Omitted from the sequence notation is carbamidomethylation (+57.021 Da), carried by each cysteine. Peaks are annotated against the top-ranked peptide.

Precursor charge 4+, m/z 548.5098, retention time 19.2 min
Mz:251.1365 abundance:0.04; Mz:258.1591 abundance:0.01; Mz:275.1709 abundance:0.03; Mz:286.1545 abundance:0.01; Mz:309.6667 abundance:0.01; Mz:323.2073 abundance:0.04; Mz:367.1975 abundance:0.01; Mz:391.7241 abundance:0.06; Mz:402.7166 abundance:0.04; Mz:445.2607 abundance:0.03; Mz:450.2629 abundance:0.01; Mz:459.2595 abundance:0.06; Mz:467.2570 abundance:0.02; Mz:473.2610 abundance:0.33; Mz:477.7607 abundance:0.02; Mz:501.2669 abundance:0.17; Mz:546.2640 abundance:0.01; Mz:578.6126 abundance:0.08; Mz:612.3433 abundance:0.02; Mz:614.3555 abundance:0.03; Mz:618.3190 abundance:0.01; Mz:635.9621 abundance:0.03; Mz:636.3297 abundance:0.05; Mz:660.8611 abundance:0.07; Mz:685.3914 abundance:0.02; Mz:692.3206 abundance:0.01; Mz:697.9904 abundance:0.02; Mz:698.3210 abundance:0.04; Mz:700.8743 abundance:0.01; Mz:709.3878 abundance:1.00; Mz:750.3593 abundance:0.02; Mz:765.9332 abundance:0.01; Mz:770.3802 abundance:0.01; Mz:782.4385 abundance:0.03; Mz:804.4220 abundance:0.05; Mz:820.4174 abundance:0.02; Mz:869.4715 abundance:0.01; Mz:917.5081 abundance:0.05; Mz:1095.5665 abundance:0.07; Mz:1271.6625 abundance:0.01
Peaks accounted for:
- y8++, 477.76
- y13++, 750.36
- y14+++ +H, 546.26
- y15+++ +P, 578.61
- y17+++ +GD, 635.96
- y18+++ +W, 697.99
- b2 +VW, 286.15
- b6, 692.32
- a2, 258.16
- y18+++ isotope, 698.32
Putative peptide: VWGDPHVDESDGGKFDFKR
Conf.: 90%
Modified residues: none; Elemental formula: C98H139N27O31; Calculated mass: 2190.0130 Da; Share of listed intensity explained: 10%; Bonds covered: 6 of 18; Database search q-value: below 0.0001; Source protein: DUF1521 domain-containing protein (MXAN_2458, Q1D9J5); Residues: 136-154; Measured neutral mass: 2190.010 Da; Order not fixed by the main ion series: G3-D4, V7-D11, G12-R19
Probably co-isolated: ILPPKPESPALPEGAK, 3+, precursor 548.65. Ions: y3 275.17, y5 501.27, y7 685.39, y8 782.44, y9 869.47, y11 1095.57

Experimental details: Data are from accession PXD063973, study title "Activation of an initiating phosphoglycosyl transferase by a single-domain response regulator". This one is from Myxococcus xanthus DK 1622. Experimental condition: strain: DK1622 background; material: cells. The digestion used trypsin. Instrument: Orbitrap Exploris 480 (fragmentation by HCD).